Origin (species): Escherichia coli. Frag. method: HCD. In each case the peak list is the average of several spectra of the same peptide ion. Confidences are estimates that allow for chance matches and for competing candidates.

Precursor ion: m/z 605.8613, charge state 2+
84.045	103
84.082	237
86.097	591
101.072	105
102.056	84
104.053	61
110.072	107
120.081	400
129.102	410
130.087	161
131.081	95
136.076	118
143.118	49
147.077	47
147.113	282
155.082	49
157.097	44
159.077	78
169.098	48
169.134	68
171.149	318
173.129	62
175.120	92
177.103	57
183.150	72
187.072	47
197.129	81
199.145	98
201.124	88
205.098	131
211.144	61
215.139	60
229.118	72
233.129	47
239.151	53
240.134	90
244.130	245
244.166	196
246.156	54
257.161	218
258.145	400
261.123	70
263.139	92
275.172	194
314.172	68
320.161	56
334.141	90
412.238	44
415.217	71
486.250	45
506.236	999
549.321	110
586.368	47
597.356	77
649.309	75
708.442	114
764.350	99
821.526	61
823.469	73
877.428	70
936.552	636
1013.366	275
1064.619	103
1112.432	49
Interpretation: LPVRIELDQK
Estimated probability: 99%
Lower-ranked matches: nothing close
Explained intensity: 43%; From protein: Multidrug export protein EmrA (emrA, P27303); Residues: 319-328; Protein's organism: Escherichia coli; Residues the ladder does not order: V3-E6
Explained peaks:
mz,ion
84.05,immonium E-H2O
84.08,immonium K-NH3
86.10,immonium L/I
101.07,immonium Q
102.06,immonium E
129.10,y1-H2O
130.09,y1-NH3
147.11,y1
183.15,a2
211.14,b2
257.16,y2-H2O
258.15,y2-NH3
275.17,y2
549.32,y9^2
708.44,b6
821.53,b7
936.55,b8
1064.62,b9